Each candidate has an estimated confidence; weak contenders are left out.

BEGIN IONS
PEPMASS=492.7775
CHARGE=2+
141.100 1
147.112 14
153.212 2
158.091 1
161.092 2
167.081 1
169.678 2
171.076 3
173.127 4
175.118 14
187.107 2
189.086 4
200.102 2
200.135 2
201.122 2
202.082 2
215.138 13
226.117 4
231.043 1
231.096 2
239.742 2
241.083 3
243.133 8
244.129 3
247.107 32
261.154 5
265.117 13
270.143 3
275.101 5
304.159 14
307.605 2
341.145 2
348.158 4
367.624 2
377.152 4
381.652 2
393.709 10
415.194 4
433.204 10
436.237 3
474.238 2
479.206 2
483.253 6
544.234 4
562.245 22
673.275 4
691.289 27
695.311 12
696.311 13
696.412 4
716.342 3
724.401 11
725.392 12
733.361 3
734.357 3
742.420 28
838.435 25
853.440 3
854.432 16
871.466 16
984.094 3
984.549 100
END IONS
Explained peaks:
y1 147.112
a2 215.138
b2 243.133
y2-NH3 244.129
y2 261.154
b5-H2O++ 304.159
EER internal 415.194
y7++ 436.237
b6 724.401
y6-NH3 725.392
y6 742.420
b7 838.435
y7-H2O 853.440
y7-NH3 854.432
y7 871.466
parent 984.549
Suggested sequence: LEERPVNK
Match probability: 90%
Modified residues: none | Precursor mass error: +0.5 ppm | Bonds covered: 4 of 7 | From protein: Nucleosome-remodeling factor subunit BPTF (BPTF, Q12830) | Protein positions: 1493-1500 | Taxon: Homo sapiens | Precursor neutral mass: 983.540 Da

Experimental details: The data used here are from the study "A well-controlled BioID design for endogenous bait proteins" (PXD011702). This sample is of Homo sapiens origin. Sample conditions: strain: HCT116; material: cells; treatment: doxorubicin and biotin; dose: doxorubicin 1 µM; biotin 50 µM; time: 24 h; medium: McCoy's 5A with dialyzed FBS; extract: streptavidin enrichment of biotinylated proteins. The sample was digested using trypsin. The mass spectrometer used for acquisition was Q Exactive. Charge deconvolution was applied to those fragments whose charge was readable.